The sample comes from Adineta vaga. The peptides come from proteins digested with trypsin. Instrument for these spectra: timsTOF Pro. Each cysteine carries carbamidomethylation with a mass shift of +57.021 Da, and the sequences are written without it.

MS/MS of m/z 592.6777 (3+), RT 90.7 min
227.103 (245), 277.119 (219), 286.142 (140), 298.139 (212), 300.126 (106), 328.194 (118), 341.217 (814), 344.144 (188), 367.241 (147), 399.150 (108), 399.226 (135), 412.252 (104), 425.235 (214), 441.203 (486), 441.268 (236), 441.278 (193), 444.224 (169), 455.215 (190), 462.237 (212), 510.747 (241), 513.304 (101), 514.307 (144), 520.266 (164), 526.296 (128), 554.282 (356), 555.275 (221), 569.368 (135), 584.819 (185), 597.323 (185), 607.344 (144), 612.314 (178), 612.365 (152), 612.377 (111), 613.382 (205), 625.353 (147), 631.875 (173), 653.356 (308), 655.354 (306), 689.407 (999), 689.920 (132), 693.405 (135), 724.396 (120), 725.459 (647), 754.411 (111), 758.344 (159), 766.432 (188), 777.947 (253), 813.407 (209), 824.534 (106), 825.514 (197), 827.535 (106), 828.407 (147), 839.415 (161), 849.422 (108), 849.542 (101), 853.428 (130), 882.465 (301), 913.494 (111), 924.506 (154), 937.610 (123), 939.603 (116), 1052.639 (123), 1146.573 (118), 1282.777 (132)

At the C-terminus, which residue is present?
Lysine, i.e. K.

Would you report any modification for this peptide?
Modifications to report: none.

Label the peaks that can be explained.
b3 286.142 | y3 341.217 | EVD internal 344.144 | b4 399.226 | y4 412.252 | PEVD internal 441.203 | DIPE internal 455.215 | y5 513.304 | PEVDL internal 554.282 | y6 612.377 | y12-H2O(2+) 631.875 | PEVDLV internal 653.356 | y13(2+) 689.407 | b7 724.396 | y7 725.459 | y8 824.534 | b8 839.415 | y9 937.610 | y10 1052.639

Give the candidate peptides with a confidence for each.
GLDIPEVDLVLVTAPPK [very strong, 99%]

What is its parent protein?
RNA helicase (EDS130_LOCUS4248, A0A813RS35, Adineta ricciae), residues 360 to 376 (other genes whose proteins hold it: 7).

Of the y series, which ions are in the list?
y3, y4, y5, y6, y7, y8, y9, y10 and y13.